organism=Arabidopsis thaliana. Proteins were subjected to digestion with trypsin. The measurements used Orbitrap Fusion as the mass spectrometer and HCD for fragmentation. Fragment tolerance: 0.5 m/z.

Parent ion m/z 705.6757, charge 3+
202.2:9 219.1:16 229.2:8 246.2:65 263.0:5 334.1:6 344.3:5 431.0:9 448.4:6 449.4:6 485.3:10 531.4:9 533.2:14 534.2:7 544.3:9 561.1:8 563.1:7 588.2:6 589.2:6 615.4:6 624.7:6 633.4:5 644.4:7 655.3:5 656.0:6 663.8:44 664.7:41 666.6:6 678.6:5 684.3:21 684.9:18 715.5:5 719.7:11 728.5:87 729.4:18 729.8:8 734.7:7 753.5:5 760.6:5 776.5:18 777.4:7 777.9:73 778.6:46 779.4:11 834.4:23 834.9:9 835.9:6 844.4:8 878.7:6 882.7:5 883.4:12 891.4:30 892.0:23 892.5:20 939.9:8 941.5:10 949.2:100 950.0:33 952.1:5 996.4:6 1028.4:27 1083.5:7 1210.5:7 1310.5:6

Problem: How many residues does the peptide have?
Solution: Residues: 19.

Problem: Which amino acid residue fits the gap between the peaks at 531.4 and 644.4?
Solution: It works out to 113.0, which fits leucine or isoleucine (L/I) (residue mass 113.1).

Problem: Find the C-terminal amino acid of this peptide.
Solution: R, arginine.

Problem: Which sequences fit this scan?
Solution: AM[+15.9949]DNLVEPNRDEALAVDAR [firm, 99%]

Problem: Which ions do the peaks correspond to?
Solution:
246.2 y2
531.4 y5
644.4 y6
715.5 y7
844.4 y8
615.4 y11 2+
663.8 y12 2+
728.5 y13 2+
777.9 y14 2+
834.4 y15 2+
891.4 y16 2+
949.2 y17 2+
219.1 b2
334.1 b3
561.1 b5
229.2 y2-NH3
941.5 y9-H2O
431.0 b4-NH3
544.3 b5-NH3
533.2 a5

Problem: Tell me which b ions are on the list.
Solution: b2, b3 and b5.

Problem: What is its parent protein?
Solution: DNA topoisomerase 3-beta (At2g32000, F4ISQ7), residues 159 to 177 (shared; other genes: 3).

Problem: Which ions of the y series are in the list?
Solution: y2, y5, y6, y7, y8, y11, y12, y13, y14, y15, y16 and y17.

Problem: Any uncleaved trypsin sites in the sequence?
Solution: 1 skipped, after R10.